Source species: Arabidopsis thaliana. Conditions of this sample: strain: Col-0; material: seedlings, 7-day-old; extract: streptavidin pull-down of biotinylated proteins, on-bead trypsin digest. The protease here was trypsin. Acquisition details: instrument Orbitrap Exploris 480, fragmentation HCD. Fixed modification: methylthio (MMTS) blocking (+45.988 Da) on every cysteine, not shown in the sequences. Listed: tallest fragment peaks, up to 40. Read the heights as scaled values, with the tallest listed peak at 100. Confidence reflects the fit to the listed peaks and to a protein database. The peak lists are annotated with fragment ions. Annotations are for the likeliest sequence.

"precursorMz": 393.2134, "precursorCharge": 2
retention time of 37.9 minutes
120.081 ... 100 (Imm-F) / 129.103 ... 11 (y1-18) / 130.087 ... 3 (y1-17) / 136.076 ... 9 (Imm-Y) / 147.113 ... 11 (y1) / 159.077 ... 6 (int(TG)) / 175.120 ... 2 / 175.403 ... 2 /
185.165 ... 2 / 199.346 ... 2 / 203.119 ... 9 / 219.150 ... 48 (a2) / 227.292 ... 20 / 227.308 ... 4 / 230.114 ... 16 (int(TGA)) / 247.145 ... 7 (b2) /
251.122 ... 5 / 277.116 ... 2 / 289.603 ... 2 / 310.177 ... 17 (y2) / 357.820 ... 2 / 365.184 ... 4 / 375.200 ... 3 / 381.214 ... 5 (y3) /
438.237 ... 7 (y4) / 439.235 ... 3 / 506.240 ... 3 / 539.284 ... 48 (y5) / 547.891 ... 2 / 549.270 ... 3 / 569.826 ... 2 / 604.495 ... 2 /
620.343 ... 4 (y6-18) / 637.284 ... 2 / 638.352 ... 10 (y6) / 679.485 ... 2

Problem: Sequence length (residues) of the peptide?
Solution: Peptide length = 7 residues.

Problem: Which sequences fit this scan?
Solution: FVTGAYK
Certainty: firm

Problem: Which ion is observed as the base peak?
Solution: m/z 120.081 represents Imm-F, namely the immonium ion of phenylalanine.

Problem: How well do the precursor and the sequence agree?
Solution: theoretical_mz=393.2132; error=+0.4 ppm.

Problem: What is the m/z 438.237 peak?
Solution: m/z 438.237 is labelled y4, which refers to the last 4 residues (GAYK), charge 1+.

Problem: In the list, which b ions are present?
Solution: b2.